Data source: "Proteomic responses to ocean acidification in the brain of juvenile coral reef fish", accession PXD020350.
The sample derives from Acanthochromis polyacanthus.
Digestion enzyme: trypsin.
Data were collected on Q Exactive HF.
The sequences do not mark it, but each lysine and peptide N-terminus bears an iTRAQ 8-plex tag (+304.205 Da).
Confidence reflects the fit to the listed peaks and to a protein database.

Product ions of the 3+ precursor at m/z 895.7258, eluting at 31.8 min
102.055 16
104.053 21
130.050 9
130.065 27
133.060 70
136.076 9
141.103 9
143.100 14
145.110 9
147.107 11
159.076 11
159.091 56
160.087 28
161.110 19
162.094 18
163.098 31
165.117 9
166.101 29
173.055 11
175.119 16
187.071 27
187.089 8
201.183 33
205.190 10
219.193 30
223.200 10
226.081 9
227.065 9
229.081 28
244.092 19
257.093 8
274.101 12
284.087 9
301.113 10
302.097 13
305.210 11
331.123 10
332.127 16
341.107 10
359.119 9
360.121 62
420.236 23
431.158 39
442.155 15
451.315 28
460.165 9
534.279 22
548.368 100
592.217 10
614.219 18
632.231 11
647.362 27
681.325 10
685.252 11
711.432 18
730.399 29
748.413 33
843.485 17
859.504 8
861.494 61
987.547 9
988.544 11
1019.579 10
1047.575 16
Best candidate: DNLTLWTSENQGDEGETGDGEN
Chance of being right: 90%
Chemical formula: C102[13C]7H165N30[15N]O48
Calculated mass: 2684.1628 Da
Error: -2.7 ppm
Bond coverage: 8 of 21
Protein match: Tyrosine 3-monooxygenase/tryptophan 5-monooxygenase activation protein beta (A0A3Q1EX48)
Precursor neutral mass: 2684.156 Da
Stretches of unproven order: T7-E16, T17-E21
Fragment ions:
102.055 16 imm. E
104.053 21 ?
130.050 9 ?
130.065 27 ?
133.060 70 y1
136.076 9 ?
141.103 9 ?
143.100 14 ?
145.110 9 ?
147.107 11 ?
159.076 11 ?
159.091 56 imm. W
160.087 28 ?
161.110 19 ?
162.094 18 ?
163.098 31 ?
165.117 9 ?
166.101 29 ?
173.055 11 ?
175.119 16 ?
187.071 27 ?
187.089 8 ?
201.183 33 ?
205.190 10 ?
219.193 30 ?
223.200 10 ?
226.081 9 ?
227.065 9 ?
229.081 28 ?
244.092 19 y2-H2O
257.093 8 ?
274.101 12 TGD internal
284.087 9 ?
301.113 10 y3-H2O
302.097 13 y3-NH3
305.210 11 whole tag
331.123 10 SEN internal
332.127 16 ?
341.107 10 ?
359.119 9 GDEG internal
360.121 62 ?
420.236 23 b1
431.158 39 ?
442.155 15 ?
451.315 28 ?
460.165 9 ?
534.279 22 b2
548.368 100 ?
592.217 10 y6
614.219 18 ?
632.231 11 ?
647.362 27 b3
681.325 10 ?
685.252 11 ?
711.432 18 ?
730.399 29 b4-H2O
748.413 33 b4
843.485 17 b5-H2O
859.504 8 ?
861.494 61 b5
987.547 9 ?
988.544 11 ?
1019.579 10 a6
1047.575 16 b6